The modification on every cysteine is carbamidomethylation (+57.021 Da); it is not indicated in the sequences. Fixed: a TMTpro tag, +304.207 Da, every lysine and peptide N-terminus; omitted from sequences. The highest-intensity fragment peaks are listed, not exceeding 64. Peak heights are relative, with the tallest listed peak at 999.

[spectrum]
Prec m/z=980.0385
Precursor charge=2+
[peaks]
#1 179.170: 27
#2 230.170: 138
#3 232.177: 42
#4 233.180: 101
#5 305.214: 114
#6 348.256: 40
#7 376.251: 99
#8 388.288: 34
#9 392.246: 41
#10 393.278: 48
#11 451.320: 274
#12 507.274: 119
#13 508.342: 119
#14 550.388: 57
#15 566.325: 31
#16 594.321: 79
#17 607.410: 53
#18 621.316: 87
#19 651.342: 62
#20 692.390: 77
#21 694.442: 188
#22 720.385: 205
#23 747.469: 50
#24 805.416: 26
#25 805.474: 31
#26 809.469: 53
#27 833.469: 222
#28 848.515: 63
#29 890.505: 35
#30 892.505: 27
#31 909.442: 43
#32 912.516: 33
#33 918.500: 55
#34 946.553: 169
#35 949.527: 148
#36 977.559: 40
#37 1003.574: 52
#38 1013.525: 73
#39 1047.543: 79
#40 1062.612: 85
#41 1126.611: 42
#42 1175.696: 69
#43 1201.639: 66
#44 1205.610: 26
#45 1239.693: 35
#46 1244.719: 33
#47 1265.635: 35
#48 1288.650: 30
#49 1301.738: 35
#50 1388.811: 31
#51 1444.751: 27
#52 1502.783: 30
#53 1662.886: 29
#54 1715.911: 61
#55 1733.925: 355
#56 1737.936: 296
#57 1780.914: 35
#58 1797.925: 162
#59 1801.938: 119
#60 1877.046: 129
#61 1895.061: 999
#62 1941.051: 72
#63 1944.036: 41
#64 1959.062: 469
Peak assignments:
mz,ion
451.320,y1
550.388,y2
694.442,y4
809.469,y5
1013.525,y7
1126.611,y8
1239.693,y9
392.246,b1
507.274,b2
621.316,b3
720.385,b4
833.469,b5
946.553,b6
1003.574,b7
1265.635,b9
892.505,y6-CH4SO
949.527,y7-CH4SO
1062.612,y8-CH4SO
1175.696,y9-CH4SO
1388.811,y11-CH4SO
1201.639,b9-CH4SO
1444.751,b12-CH4SO
692.390,a4
805.474,a5
1959.062,parent
305.214,whole tag
Ranked matches:
1. SDNVLLGM(+15.99)DGSVK, 0.98
PTMs: oxidation on M8
Elemental formula: C71[13C]14H145N17[15N]4O28S
Calculated mass: 1958.0640 Da
Share of listed intensity explained: 43%
Bonds covered: 11 of 12
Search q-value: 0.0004
Species: Python bivittatus
Stretches of unproven order: G10-S11

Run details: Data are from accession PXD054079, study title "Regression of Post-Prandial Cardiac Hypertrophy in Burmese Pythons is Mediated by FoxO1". Biological source: Python bivittatus. Sample details: material: heart ventricle tissue; mixed: pooled feeding timepoints (TMT multiplex). The protein sample was treated with trypsin for digestion. Note that the instrument was Q Exactive HF-X. Note that fragments of known charge are reported as if singly charged.